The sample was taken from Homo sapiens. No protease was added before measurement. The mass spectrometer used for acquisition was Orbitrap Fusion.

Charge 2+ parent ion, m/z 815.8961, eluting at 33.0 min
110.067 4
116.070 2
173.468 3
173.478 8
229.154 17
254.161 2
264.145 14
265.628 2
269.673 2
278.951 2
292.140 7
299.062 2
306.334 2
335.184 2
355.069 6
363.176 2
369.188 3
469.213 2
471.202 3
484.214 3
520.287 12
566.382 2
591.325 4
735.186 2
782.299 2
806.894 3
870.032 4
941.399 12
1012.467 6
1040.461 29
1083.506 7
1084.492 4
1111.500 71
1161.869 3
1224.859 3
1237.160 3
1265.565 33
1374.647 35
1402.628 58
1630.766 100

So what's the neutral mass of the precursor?
Take the m/z, subtract 1.00728, multiply what remains by 2, and you get 1629.778 Da.

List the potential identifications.
RPDDEEGAAVAPGHPL (prob. 0.99)

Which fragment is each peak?
229.154 is y2, 254.161 is b2, 292.140 is internal PGH, 363.176 is internal APGH, 369.188 is b3, 471.202 is b9++, 484.214 is b4, 520.287 is y5, 591.325 is y6, 782.299 is b7-NH3, 806.894 is prec-H2O++, 941.399 is b9, 1012.467 is a10, 1040.461 is b10, 1083.506 is a11, 1111.500 is b11, 1265.565 is b13, 1374.647 is a14, 1402.628 is b14